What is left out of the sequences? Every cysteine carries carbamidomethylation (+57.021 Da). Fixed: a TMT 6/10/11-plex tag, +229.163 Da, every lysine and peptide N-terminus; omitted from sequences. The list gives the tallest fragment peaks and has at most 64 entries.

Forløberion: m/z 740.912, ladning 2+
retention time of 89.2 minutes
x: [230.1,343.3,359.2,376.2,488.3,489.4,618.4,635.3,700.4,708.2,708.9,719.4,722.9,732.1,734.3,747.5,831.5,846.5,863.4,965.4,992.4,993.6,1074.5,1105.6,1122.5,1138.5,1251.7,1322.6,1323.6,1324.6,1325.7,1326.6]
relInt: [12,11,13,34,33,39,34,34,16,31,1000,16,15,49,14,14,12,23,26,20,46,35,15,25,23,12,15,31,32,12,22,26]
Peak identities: y1 (376.2), y2 (489.4), y3 (618.4), y5 (846.5), y7 (1122.5), b2 (488.3), b3 (635.3), b4 (734.3), b5 (863.4), b6 (992.4), p-H2O(2+) (732.1)
Peptide: EEFVEEIK
Posterior probability: 90%
Formula: C62[13C]8H111N11[15N]2O21
Bonds covered: 7 of 7
Observed mass: 1479.809 Da
Residues the ladder does not order: none

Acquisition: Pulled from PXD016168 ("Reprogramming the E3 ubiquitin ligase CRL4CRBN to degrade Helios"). Species of origin: Homo sapiens. Sample conditions: run type: fraction series; strain: Jurkat; material: cells; health: T-cell acute lymphoblastic leukemia cell line; time: 4 hours; tmt channels: vehicle (DMSO) x3, ALV1 1 µM, ALV2 1 µM; fraction: 6. Digested with trypsin. The peptide ions were fragmented by CID; the mass spectrometer was Orbitrap Fusion Lumos. Fragment m/z values are accurate only to about 0.5.